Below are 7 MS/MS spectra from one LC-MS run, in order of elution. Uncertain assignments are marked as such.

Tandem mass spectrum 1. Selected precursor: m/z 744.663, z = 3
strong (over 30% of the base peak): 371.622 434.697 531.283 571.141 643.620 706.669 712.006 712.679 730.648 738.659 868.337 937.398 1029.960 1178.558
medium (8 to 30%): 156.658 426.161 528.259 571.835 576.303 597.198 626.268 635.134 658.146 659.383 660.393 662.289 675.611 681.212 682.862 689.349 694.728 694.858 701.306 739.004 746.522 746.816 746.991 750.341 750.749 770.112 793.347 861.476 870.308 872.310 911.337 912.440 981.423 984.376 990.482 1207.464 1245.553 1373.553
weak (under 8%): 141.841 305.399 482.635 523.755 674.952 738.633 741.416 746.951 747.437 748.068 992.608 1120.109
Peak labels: 531.283 is y5+, 659.383 is y6+ +K, 990.482 is y9+ +ESD, 1178.558 is y11+ +ST, 937.398 is y17++, 371.622 is b6++, 870.308 is b7+ +Q, 712.006 is p-H3PO4+++, 738.659 is p-H2O+++
Proposed sequence: RDSS[+79.9663]ESQLASTESDKPTTGR (very weak) / RDSSES[+79.9663]QLASTESDKPTTGR (very weak) / RDS[+79.9663]SESQLASTESDKPTTGR (very weak)
The site of the modification is ambiguous.
Precursor neutral mass: 2230.967 Da

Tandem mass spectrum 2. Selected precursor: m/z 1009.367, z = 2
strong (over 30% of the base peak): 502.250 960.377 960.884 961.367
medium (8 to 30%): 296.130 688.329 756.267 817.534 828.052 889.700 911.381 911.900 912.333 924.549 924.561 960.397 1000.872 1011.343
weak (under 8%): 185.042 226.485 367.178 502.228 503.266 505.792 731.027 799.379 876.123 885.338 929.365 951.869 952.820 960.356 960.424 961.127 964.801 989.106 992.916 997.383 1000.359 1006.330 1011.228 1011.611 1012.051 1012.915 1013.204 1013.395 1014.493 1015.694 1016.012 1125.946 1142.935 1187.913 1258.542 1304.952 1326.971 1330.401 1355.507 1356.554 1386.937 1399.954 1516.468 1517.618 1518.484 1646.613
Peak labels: 502.250 is y4+, 688.329 is y5+ +W, 1355.507 is y10+, 912.333 is y14++, 296.130 is b3+ +GHT, 367.178 is b4+ +A, 1330.401 is b11+, 1516.468 is b12+ +W, 960.377 is p-H3PO4++, 1000.359 is p-H2O++, 960.884 is p-H3PO4++ 13C
Proposed sequence: GHTAS[+79.9663]ES[+79.9663]DEQQWPEEK (strong)
Bonds covered: 6 of 15
Precursor neutral mass: 2016.719 Da

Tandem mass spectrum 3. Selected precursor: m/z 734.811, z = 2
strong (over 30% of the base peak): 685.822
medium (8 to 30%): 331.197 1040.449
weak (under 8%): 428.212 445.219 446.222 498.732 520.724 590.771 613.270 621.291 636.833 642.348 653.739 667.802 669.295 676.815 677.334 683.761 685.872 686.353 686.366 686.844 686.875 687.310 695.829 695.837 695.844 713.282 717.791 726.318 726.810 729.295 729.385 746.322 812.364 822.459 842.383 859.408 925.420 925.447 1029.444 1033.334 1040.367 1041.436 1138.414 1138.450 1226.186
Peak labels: 331.197 is y3+ +PSK, 446.222 is y4+ +D, 729.295 is b5+, 842.383 is b6+ +L, 1138.414 is b8+ +T[+79.9663]D, 428.212 is y4-H2O+, 642.348 is y6-H3PO4+, 729.385 is y7-H3PO4+, 925.420 is b7-H3PO4+, 1040.449 is b8-H3PO4+, 520.724 is b8-H3PO4++, 685.822 is p-H3PO4++
Proposed sequence: IRY[+79.9663]ESLT[+79.9663]DPSK (very strong)
Bonds covered: 4 of 10
Precursor neutral mass: 1467.607 Da

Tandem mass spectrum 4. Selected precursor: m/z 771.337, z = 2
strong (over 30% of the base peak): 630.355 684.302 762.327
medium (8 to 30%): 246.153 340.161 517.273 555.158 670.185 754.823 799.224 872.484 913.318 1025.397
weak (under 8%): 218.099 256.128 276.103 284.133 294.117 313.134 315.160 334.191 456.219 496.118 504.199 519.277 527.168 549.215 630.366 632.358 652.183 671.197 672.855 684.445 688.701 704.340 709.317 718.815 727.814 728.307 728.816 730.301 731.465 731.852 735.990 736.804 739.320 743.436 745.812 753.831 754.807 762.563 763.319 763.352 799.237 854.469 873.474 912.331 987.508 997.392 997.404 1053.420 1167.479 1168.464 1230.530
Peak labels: 246.153 is y2+ +AR, 517.273 is y5+ +AAE, 630.355 is y6+ +L, 743.436 is y7+ +L, 872.484 is y8+ +E, 987.508 is y9+ +D, 1230.530 is y10+ +Y[+79.9663], 684.302 is y11++ +H, 727.814 is y12++ +S, 555.158 is b4+, 670.185 is b5+ +D, 799.224 is b6+ +E, 1025.397 is b8+ +LL, 1167.479 is b10+ +AA, 854.469 is y8-H2O+, 718.815 is y12-H2O++, 294.117 is b3-H2O+, 652.183 is b5-H2O+, 504.199 is b8-H2O++, 284.133 is a3+, 997.404 is a8+, 762.327 is p-H2O++, 496.118 is internal HY[+79.9663]D
Proposed sequence: SSHY[+79.9663]DELLAAEAR (very strong)
Bonds covered: 10 of 12
Precursor neutral mass: 1540.659 Da

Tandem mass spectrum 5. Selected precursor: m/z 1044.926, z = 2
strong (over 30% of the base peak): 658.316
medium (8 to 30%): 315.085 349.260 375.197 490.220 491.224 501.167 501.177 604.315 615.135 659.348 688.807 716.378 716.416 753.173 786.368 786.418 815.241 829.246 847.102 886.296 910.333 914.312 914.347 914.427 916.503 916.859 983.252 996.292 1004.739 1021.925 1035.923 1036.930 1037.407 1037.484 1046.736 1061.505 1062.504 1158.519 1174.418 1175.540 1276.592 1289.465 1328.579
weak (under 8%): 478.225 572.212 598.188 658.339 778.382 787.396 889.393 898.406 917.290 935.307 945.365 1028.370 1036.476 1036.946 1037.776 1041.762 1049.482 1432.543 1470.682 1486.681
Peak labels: 375.197 is y3+ +AER, 490.220 is y4+ +D, 658.316 is y6+ +PA, 786.368 is y7+ +Q, 914.427 is y8+ +Q, 1061.505 is y9+ +F, 1175.540 is y10+ +N, 501.177 is b4+, 572.212 is b5+ +A, 815.241 is b6+ +Y[+79.9663], 914.312 is b7+ +V, 1028.370 is b8+ +N, 1158.519 is y10-NH3+, 1035.923 is p-H2O++, 1062.504 is y9+ 13C
Proposed sequence: SLGY[+79.9663]AY[+79.9663]VNFQQPADAER (very strong)
Bonds covered: 10 of 16
Precursor neutral mass: 2087.837 Da

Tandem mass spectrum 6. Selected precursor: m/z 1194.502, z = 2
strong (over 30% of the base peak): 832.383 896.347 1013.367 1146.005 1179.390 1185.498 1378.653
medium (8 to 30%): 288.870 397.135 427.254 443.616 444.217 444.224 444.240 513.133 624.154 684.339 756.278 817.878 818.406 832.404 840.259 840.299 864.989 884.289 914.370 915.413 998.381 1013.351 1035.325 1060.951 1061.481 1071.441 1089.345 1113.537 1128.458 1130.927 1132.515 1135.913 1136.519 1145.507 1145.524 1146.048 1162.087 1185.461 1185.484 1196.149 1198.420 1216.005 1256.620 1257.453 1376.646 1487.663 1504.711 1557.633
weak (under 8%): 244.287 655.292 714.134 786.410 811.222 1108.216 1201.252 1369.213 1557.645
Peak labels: 444.217 is y4+, 818.406 is y8+, 1061.481 is y10+ +QD, 1132.515 is y11+ +A, 1376.646 is y13+ +PF, 1504.711 is y14+ +Q, 884.289 is b7+, 915.413 is y9-H2O+, 1487.663 is y14-NH3+, 624.154 is b5-H2O+, 914.370 is b8-H3PO4+, 1145.507 is p-H3PO4++, 1185.498 is p-H2O++, 444.224 is internal QPFA
Proposed sequence: EES[+79.9663]SELEQPFAQDTSSVGPDR (weak) / EESS[+79.9663]ELEQPFAQDTSSVGPDR (weak)
The site of the modification is ambiguous.
Precursor neutral mass: 2386.989 Da

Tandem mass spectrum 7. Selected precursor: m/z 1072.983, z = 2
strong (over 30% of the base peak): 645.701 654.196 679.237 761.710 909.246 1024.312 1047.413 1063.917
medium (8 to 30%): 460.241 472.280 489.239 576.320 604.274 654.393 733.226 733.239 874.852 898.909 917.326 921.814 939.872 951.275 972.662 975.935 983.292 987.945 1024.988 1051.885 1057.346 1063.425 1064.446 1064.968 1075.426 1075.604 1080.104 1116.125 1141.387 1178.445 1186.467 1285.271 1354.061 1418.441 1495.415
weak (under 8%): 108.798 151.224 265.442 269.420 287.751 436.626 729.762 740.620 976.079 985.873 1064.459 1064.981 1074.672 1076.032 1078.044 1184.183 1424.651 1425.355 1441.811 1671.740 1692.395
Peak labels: 489.239 is y4+, 604.274 is y5+ +D, 1186.467 is b10+, 1064.459 is p-NH3++
Proposed sequence: RAEDGSVIDY[+79.9663]ELIDQDAR (weak) / RAEDGS[+79.9663]VIDYELIDQDAR (very weak)
The site of the modification is ambiguous.
Precursor neutral mass: 2143.951 Da

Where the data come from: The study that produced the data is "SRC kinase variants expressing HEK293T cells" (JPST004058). The specimen is from Homo sapiens. Conditions of this sample: strain: HEK293T; material: cell lysate; extract: TiO2 phosphopeptide enrichment. Digestion was done with trypsin.